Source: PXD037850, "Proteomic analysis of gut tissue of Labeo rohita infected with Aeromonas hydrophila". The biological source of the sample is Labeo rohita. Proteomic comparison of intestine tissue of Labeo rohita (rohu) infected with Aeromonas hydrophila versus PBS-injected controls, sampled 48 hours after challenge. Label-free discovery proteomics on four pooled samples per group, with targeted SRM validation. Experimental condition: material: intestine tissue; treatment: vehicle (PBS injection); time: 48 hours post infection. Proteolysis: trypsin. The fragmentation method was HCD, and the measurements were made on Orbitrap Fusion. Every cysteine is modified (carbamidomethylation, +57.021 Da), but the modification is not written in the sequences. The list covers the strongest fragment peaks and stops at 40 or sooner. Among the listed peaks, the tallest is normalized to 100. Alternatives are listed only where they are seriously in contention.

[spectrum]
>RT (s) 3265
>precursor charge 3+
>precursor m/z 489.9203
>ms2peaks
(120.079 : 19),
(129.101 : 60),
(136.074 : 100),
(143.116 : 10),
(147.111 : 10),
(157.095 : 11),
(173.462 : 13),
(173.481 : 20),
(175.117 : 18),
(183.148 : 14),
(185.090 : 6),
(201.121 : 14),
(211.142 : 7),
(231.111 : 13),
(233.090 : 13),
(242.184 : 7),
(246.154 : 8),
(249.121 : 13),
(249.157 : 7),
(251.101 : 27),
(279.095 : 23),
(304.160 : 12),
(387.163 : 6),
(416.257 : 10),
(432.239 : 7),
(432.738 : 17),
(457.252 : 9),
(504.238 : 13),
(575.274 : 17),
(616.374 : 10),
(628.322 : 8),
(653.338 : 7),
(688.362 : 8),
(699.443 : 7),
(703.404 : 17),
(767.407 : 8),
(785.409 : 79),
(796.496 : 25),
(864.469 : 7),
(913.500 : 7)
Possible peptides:
1) YDYLKPIAAEER	secure
Mods: none; Formula: C67H102N16O21; Monoisotopic mass: 1466.7405 Da; Precursor error: -1.0 ppm; Cleavages seen: 8 of 11; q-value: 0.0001
Ions assigned: [(175.12, "y1 +R"), (304.16, "y2 +E"), (504.24, "y4 +AE"), (575.27, "y5 +A"), (688.36, "y6 +I"), (785.41, "y7 +P"), (913.50, "y8 +K"), (457.25, "y8++"), (279.10, "b2 +YD"), (251.10, "a2"), (183.15, "PI-CO internal"), (211.14, "PI internal"), (242.18, "LK internal"), (136.07, "imm(Y)")]